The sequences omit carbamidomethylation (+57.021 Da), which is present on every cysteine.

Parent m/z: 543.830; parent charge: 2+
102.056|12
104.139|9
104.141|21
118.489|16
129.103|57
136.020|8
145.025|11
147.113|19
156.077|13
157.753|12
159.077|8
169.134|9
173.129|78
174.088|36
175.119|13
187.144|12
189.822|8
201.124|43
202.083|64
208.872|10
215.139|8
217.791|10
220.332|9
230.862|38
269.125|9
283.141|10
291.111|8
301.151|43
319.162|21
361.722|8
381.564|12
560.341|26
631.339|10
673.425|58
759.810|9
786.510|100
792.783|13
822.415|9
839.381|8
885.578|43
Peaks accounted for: 147.113 (y1 +K), 560.341 (y5), 673.425 (y6 +L), 786.510 (y7 +I), 885.578 (y8 +V), 202.083 (b2 +NS), 301.151 (b3 +V), 129.103 (y1-H2O), 283.141 (b3-H2O), 174.088 (a2)
Call: NSVILDLGKK
Reliability: 0.99
Competing matches: none found
Molecular formula: C48H87N13O15
Matched intensity: 50%
Order not shown by the fragments: N1-S2, D6-K9

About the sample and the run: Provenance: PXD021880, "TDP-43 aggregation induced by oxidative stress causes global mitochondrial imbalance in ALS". Organism of origin: Mus musculus. Digest: trypsin. Acquisition instrument: Q Exactive HF. Multiply charged fragments may be listed at their singly charged m/z, since the data were charge-deconvoluted.